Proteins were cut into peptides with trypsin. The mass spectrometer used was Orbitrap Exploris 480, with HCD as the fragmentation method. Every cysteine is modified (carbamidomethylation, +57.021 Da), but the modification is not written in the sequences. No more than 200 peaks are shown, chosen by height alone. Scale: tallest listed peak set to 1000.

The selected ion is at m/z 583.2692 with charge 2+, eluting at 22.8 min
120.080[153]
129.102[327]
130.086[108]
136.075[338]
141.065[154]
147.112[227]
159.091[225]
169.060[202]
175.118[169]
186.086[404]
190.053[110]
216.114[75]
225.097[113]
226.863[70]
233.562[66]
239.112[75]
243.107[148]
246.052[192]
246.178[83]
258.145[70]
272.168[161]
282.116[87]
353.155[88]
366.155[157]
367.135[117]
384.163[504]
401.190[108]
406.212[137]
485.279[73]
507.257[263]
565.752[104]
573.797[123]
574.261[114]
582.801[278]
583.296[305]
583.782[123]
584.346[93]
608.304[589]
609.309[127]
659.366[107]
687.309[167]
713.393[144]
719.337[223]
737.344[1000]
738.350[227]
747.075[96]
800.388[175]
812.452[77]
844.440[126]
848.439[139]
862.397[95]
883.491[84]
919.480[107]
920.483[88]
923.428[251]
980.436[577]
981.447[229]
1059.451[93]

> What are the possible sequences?
#1 ANGWETTCVK	99%

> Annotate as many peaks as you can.
737.344 (y6), 608.304 (y5), 980.436 (y8), 186.086 (b2), 129.102 (y1-H2O), 507.257 (y4), 923.428 (y7), 981.447 (y8 13C), 147.112 (y1), 738.350 (y6 13C), 159.091 (imm(W)), 719.337 (y6-H2O), 169.060 (b2-NH3), 243.107 (b3), 406.212 (y3), 609.309 (y5 13C), 574.261 (prec-H2O++), 225.097 (b3-H2O), 130.086 (y1-NH3), 246.178 (y2)

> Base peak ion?
Ion y6 is the peak at m/z 737.344: the last 6 residues (ETTCVK), charge 1+.

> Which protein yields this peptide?
Adenosine kinase (adk-1, Q93934), residues 231 to 240.

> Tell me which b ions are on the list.
b2 and b3.

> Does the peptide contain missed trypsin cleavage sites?
Count: 0.